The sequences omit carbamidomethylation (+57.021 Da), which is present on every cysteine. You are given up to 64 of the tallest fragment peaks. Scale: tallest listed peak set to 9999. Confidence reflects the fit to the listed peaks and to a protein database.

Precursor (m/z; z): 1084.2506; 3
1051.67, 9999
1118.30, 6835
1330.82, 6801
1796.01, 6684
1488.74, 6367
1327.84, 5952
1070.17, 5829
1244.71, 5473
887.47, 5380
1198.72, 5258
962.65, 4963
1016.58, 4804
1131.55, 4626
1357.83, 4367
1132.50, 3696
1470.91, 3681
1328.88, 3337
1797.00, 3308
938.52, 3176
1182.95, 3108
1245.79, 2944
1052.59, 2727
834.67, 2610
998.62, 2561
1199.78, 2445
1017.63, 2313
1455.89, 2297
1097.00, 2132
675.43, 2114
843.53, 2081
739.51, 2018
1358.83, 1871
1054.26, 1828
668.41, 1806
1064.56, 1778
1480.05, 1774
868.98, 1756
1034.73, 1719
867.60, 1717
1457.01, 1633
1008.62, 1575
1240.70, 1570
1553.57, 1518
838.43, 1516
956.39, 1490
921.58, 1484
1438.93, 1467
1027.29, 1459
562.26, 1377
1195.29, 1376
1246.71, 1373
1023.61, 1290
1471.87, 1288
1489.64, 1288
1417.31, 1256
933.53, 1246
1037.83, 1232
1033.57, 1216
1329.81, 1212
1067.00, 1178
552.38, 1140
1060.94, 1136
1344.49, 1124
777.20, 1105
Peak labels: 887.47 is y8, 1016.58 is y9 +E, 1131.55 is y10 +D, 1244.71 is y11 +L, 1357.83 is y12 +L, 1470.91 is y13 +L, 1796.01 is y16 +PDI, 962.65 is y17²⁺ +K, 1027.29 is y18²⁺ +E, 838.43 is y22³⁺, 668.41 is b5, 739.51 is b6 +A, 867.60 is b7 +Q, 938.52 is b8 +A, 1051.67 is b9 +I, 1198.72 is b10 +F, 1327.84 is b11 +E, 1455.89 is b12 +K, 777.20 is b13²⁺ +P, 834.67 is b14²⁺ +D, 1060.94 is b18²⁺, 1118.30 is b19²⁺ +D, 1182.95 is b20²⁺ +E, 1488.74 is b26²⁺, 998.62 is y9-H2O, 921.58 is b8-NH3, 1033.57 is b9-H2O, 1034.73 is b9-NH3, 1438.93 is b12-NH3, 1017.63 is y9 13C, 1052.59 is b9 13C, 1132.50 is y10 13C, 1199.78 is b10 13C, 1245.79 is y11 13C, 1328.88 is b11 13C, 1358.83 is y12 13C, 1457.01 is b12 13C, 1471.87 is y13 13C, 1797.00 is y16 13C
Suggested sequence: (carb)-QRLNIAQAIFEKPDILLLDEPTNAIDEK
Confidence: 85%
Not ruled out: something unlisted [15%]
Modified residues: carbamylation on the N-terminus
Error: +1.7 ppm
Share of listed intensity explained: 73%
Bonds covered: 17 of 27
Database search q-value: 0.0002
Measured neutral mass: 3249.730 Da
Order not fixed by the main ion series: Q1-I5, P21-D26, E27-K28

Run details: Organism(s): Bacillus subtilis subsp. subtilis str. 168. Experimental condition: strain: 168 trp+; material: cells; extract: Lys-C digest; method: LTQ Orbitrap Elite, CID. Fragmented using CID. Fragment tolerance: 0.5 m/z.